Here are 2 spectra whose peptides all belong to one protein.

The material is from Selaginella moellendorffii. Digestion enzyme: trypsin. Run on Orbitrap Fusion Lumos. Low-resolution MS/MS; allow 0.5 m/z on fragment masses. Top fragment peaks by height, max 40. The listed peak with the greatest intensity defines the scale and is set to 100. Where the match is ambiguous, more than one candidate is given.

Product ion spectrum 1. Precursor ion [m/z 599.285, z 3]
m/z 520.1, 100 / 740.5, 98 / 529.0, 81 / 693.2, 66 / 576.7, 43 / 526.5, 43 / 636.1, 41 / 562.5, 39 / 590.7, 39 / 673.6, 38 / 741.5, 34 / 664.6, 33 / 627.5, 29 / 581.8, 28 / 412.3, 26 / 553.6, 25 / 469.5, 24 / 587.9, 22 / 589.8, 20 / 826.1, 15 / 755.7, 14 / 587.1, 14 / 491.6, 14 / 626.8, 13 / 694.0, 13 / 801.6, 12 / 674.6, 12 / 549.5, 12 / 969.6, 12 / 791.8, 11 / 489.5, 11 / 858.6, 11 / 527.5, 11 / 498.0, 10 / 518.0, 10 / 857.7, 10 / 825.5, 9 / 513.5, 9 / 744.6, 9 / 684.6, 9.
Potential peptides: {"MHNEDIPTGGAFGGPPAK": "99%"}
Annotated peaks: y4 at 412.3 | y5 at 469.5 | b9-H2O^2+ at 489.5 | b10-H2O^2+ at 518.0 | y6 at 526.5 | y6 isotope at 527.5 | y12^2+ at 529.0 | b11-H2O^2+ at 553.6 | b11^2+ at 562.5 | b5 at 627.5 | b12^2+ at 636.1 | b13^2+ at 664.6 | y7 at 673.6 | y7 isotope at 674.6 | b14^2+ at 693.2 | b6 at 740.5 | y8 at 744.6 | y9 at 801.6 | b17^2+ at 825.5 | y10 at 858.6

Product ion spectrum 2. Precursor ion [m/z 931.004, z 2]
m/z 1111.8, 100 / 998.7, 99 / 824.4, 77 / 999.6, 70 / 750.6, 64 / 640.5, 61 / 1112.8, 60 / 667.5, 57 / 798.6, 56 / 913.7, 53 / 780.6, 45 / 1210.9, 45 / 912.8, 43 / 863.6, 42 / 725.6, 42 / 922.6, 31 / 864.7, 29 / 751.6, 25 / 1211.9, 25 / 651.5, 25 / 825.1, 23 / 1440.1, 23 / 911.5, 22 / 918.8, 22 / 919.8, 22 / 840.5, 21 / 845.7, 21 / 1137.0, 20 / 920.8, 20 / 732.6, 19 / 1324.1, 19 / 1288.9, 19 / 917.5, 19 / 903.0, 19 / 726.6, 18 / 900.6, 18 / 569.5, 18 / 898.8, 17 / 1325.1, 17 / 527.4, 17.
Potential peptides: {"TIHADLVIGTDGVHSAVR": "99%"}
Annotated peaks: y5 at 569.5 | b6 at 651.5 | y7 at 725.6 | y7 isotope at 726.6 | b7-H2O at 732.6 | b7 at 750.6 | b7 isotope at 751.6 | y16^2+ at 824.4 | y8 at 840.5 | b8-H2O at 845.7 | b8 at 863.6 | b8 isotope at 864.7 | y10 at 998.7 | y10 isotope at 999.6 | y11 at 1111.8 | y11 isotope at 1112.8 | y12 at 1210.9 | y12 isotope at 1211.9 | y13 at 1324.1 | y13 isotope at 1325.1

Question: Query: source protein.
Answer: FAD-binding domain-containing protein (SELMODRAFT_413436, D8RPG4).

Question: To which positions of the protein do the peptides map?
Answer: TIHADLVIGTDGVHSAVR (122-139), MHNEDIPTGGAFGGPPAK (201-218).

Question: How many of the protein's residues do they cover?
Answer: The covered part amounts to 36 of 386 residues (9%).